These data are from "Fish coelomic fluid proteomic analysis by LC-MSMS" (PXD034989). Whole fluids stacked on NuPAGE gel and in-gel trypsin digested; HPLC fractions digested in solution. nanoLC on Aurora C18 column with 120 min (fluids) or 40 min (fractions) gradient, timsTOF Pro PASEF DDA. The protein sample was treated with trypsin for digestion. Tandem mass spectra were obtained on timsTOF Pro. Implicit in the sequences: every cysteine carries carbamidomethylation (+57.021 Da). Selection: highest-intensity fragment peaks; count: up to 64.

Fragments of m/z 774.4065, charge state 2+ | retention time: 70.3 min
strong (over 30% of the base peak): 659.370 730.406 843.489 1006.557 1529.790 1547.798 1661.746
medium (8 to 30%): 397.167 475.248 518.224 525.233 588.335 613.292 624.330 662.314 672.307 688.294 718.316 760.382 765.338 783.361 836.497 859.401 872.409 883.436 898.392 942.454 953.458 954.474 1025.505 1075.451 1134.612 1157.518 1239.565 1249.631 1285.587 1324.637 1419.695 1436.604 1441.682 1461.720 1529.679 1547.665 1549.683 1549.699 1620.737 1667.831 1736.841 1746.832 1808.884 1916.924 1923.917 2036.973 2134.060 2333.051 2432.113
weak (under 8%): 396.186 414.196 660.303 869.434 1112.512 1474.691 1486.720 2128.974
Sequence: QAVDQYLAAIEQAK [0.99]
Elemental formula: C68H110N18O23; Monoisotopic mass: 1546.7991 Da; Precursor mass error: -0.4 ppm; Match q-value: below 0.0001
Fragment matches: b4-H2O at 396.19, b4-NH3 at 397.17, b4 at 414.20, y4 at 475.25, b5-NH3 at 525.23, y5 at 588.34, y6 at 659.37, b6-NH3 at 688.29, y7 at 730.41, y8 at 843.49, b8-NH3 at 872.41, b9-H2O at 942.45, y9 at 1006.56, y10 at 1134.61, y11 at 1249.63, precursor at 1547.80